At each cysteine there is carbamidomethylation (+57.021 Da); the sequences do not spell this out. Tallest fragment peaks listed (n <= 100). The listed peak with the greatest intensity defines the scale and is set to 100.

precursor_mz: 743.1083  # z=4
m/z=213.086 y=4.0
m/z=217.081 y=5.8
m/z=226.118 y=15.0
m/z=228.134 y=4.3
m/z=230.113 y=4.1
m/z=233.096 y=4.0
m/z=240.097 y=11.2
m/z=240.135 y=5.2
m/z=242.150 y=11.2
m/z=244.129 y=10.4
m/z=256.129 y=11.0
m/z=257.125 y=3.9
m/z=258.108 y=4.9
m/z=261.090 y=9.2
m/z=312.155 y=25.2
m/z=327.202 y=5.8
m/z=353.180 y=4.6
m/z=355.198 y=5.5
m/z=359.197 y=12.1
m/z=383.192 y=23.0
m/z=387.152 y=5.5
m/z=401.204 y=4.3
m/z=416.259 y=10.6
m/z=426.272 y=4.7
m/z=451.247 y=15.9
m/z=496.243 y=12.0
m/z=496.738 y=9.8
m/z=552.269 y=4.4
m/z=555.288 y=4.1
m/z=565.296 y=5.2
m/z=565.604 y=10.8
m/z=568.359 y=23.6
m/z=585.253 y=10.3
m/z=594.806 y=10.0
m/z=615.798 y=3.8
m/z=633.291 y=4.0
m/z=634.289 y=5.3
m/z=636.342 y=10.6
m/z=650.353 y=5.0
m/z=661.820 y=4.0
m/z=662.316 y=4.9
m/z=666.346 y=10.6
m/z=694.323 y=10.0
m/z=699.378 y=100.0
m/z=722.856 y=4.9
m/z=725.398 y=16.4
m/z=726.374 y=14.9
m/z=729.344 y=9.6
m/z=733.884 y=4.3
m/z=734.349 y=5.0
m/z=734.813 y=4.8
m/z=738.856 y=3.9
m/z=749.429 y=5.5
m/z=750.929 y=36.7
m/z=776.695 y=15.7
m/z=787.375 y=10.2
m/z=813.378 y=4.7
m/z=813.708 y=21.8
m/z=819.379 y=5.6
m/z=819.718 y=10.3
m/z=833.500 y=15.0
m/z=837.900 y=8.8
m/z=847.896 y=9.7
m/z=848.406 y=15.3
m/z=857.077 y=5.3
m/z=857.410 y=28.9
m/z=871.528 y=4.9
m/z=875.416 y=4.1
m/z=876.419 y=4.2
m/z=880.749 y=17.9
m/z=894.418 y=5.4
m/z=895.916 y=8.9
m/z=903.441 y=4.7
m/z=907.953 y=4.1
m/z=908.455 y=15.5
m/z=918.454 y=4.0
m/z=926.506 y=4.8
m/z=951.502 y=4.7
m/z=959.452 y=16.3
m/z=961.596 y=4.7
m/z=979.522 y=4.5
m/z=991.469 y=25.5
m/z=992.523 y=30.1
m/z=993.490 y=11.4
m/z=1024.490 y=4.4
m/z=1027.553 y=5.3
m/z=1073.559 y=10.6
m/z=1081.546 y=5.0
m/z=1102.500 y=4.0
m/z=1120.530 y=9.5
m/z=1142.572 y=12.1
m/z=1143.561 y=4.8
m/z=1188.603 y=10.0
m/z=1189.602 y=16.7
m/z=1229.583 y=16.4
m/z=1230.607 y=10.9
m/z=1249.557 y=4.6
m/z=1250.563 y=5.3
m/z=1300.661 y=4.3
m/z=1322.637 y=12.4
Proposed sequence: ESLALQGSHEKDTEGEELDVSRAESPR
Assignment confidence: secure
Also possible: nothing close
Elemental formula: C121H197N37O50; Calculated mass: 2968.4010 Da; Error: +1.0 ppm; Share of listed intensity explained: 18%; Cleavages seen: 11 of 26; Taxon: Macaca mulatta; Precursor neutral mass: 2968.404 Da; Residues the ladder does not order: E1-S2, G7-E10, K11-D12, G15-E17, L18-D19, V20-R27
Matched peaks: b2 (217.081), b3-18 (312.155), b4-18 (383.192), b4 (401.204), int. LALQ (426.272), y8(2+) (451.247), y10(2+) (565.296), y13(2+) (722.856), precursor-17(4+) (738.856), y21(3+) (776.695), y14(2+) (787.375), y22(3+) (819.379), y22(3+) M+1 (819.718), y15(2+) (837.900), y23(3+) (857.077), y24(3+) (880.749), y25(3+) (918.454), y17(2+) (959.452)

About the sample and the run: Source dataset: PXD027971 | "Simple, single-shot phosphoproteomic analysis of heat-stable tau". Organisms in this study: Macaca mulatta and Rattus norvegicus. Conditions of this sample: material: dorsolateral prefrontal cortex; time: 19.5 years of age; age group: aged, low tau phosphorylation; extract: heat-stable fraction, total lysate (unenriched). The proteins were cleaved with trypsin. The instrument was Q Exactive.